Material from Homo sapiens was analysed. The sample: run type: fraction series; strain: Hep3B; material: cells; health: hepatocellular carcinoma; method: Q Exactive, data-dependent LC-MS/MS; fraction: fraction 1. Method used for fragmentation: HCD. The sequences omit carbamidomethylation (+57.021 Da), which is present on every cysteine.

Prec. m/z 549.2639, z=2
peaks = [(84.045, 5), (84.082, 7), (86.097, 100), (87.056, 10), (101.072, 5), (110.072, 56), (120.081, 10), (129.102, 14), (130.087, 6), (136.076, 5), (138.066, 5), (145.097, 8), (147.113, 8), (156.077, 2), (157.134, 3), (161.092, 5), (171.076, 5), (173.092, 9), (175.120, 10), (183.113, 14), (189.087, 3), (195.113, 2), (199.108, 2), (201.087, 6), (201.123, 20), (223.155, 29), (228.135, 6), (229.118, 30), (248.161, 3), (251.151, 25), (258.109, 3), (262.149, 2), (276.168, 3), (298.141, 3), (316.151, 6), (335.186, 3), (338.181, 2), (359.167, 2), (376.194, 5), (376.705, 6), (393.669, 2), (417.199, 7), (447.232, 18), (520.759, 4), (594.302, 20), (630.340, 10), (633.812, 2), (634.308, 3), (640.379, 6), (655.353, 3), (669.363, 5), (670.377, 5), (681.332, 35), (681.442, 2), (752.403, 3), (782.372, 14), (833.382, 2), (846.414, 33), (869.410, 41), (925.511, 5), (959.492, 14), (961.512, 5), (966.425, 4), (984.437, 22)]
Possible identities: {"LDSTSFANSR": "high"}
Modifications: none | Monoisotopic mass: 1096.5149 Da | Precursor mass error: -1.5 ppm | Share of listed intensity explained: 52% | Backbone bonds with an ion: 9 of 9 | Protein: Fatty acid synthase (FASN, P49327) | Precursor neutral mass: 1096.513 Da | Order taken from the database: none
Assigned peaks:
86.097	imm. L/I
87.056	imm. N
120.081	imm. F
161.092	internal ST-CO
171.076	internal ST-H2O
175.120	y1
189.087	internal ST
201.123	a2
229.118	b2
262.149	y2
298.141	b3-H2O
316.151	b3
359.167	y3-NH3
376.194	y3
417.199	b4
447.232	y4
594.302	y5
681.332	y6
782.372	y7
869.410	y8
966.425	y9-H2O
984.437	y9